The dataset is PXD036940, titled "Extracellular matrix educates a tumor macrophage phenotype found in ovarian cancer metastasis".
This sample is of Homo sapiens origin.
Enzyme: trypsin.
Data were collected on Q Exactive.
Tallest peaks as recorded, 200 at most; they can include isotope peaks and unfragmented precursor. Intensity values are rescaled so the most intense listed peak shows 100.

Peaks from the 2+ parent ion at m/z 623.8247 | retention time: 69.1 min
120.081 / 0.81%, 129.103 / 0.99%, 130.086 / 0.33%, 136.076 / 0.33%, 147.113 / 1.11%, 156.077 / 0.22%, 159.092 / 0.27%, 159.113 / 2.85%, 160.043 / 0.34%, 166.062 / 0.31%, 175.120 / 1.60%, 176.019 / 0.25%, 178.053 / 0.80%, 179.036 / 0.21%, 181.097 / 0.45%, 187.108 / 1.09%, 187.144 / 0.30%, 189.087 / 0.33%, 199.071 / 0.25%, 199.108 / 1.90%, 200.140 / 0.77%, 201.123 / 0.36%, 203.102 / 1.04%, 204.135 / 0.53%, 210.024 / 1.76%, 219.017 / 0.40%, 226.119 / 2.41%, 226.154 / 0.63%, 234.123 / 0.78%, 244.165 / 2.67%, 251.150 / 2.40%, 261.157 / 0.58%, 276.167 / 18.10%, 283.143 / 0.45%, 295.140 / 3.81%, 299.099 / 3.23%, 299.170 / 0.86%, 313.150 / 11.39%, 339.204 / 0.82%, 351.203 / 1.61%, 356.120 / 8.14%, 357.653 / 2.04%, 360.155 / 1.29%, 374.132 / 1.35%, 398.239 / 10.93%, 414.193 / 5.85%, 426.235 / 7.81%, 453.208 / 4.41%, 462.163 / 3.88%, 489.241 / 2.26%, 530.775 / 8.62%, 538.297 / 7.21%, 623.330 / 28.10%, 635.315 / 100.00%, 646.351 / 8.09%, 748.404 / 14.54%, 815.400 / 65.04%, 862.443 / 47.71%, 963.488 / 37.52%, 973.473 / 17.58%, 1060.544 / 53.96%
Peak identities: 175.120 [y1] | 276.167 [y2] | 635.315 [y5] | 748.404 [y6] | 862.443 [y7] | 963.488 [y8] | 1060.544 [y9] | 530.775 [y9++] | 187.108 [b2] | 159.113 [a2] | 181.097 [int. PT-H2O] | 199.108 [int. PT] | 295.140 [int. PTN-H2O] | 313.150 [int. PTN] | 360.155 [int. PFD] | 426.235 [int. PTNI] | 120.081 [immonium F]
Ranking:
#1 SVPTNIPFDTR: 99%
PTMs: none
Molecular formula: C55H87N15O18
Protein: Asporin (ASPN, Q9BXN1)
Position in protein: 95-105
Organism: Homo sapiens
Precursor neutral mass: 1245.635 Da
Termini: one end was not made by the enzyme